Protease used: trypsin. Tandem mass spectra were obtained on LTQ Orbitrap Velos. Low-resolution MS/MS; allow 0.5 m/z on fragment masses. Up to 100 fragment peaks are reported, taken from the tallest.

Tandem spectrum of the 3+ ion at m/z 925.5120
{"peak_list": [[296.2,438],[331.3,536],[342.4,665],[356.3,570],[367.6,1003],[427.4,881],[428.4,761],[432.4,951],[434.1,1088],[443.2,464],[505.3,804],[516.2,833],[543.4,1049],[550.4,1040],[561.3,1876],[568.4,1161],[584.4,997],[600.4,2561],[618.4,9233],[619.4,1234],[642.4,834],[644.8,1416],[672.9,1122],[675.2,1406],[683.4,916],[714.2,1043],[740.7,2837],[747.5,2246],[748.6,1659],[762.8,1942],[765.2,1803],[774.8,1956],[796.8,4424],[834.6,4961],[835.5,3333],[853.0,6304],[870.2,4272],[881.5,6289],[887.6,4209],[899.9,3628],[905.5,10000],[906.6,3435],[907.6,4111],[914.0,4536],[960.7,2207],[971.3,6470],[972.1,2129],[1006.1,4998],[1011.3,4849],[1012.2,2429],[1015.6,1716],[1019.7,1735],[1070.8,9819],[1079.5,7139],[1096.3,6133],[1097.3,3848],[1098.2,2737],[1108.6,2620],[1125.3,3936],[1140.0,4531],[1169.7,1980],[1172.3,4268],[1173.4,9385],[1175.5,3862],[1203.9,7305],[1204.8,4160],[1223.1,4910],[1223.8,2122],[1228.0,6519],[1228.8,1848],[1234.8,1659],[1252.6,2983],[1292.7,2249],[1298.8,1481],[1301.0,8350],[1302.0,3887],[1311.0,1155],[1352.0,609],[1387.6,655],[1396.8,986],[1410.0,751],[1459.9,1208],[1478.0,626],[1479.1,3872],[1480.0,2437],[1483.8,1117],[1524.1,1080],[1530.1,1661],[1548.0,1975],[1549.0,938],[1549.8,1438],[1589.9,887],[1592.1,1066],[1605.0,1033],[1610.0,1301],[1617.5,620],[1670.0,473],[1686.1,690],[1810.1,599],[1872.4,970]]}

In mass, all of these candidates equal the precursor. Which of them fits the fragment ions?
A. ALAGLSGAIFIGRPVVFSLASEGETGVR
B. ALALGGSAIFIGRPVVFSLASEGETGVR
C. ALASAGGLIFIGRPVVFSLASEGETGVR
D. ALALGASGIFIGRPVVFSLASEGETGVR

ALALGASGIFIGRPVVFSLASEGETGVR, candidate D. The counts of b and y ions that match are 21 for A, 22 for B, 20 for C and 24 for D.

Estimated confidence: firm, 99%
Fragment ions: 331.3 (y3), 432.4 (y4), 543.4 (y5-H2O), 561.3 (y5), 584.4 (b7), 600.4 (y6-H2O), 618.4 (y6), 619.4 (y6 isotope), 747.5 (y7), 774.8 (y15++), 834.6 (y8), 835.5 (y8 isotope), 870.2 (b18-H2O++), 905.5 (y9), 906.6 (y9 isotope), 971.3 (b20++), 1011.3 (y19++), 1079.5 (b22++), 1096.3 (y21++), 1140.0 (y22++), 1172.3 (b24++), 1175.5 (y23++), 1203.9 (y24++), 1223.1 (b25++), 1228.0 (b13), 1228.8 (b13 isotope), 1234.8 (y12-H2O), 1252.6 (y12), 1301.0 (b27++), 1352.0 (y13), 1548.0 (y15), 1549.0 (y15 isotope), 1670.0 (b17), 1686.1 (y16-H2O)